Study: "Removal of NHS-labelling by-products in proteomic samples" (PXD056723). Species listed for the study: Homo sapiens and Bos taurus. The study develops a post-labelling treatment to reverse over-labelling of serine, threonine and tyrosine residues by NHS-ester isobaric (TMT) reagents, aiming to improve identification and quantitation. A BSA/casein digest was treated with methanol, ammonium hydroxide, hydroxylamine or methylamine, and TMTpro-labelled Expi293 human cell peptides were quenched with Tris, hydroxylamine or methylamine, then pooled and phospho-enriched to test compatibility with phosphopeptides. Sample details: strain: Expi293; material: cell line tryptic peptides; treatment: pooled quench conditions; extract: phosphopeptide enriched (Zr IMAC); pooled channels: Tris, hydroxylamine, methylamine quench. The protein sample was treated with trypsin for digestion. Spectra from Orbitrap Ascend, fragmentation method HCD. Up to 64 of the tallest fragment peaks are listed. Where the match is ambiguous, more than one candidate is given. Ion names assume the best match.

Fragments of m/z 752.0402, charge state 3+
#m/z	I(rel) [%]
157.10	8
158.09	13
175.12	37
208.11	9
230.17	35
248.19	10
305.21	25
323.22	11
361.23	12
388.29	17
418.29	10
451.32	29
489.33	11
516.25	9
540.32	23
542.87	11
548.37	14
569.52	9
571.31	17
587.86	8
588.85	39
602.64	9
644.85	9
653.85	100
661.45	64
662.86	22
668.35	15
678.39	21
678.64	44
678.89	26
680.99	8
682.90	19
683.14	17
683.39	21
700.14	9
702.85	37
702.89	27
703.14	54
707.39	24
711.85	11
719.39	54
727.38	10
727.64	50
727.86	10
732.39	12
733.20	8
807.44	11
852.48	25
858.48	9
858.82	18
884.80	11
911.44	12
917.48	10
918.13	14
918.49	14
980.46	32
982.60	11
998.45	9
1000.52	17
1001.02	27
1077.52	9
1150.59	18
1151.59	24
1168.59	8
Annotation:
- 305.21: whole tag
- 451.32: y1
- 516.25: PPPSH internal
- 540.32: y7^2
- 588.85: y8^2
- 661.45: y3
- 668.35: b3
- 719.39: parent-H3PO4^3
- 911.44: b5
- 980.46: b6-H3PO4
- 982.60: y6
Best hit: [TMTpro]-FSEQDS[Phospho]PPPSHPLK[TMTpro]
Reliability: 0.98
Could also be: none found
Formula: C86[13C]14H155N20[15N]4O32P
Calculated monoisotopic mass: 2253.1328 Da
Matched intensity: 24%
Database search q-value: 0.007
Order not shown by the fragments: F1-E3, Q4-D5, P9-H11, P12-L13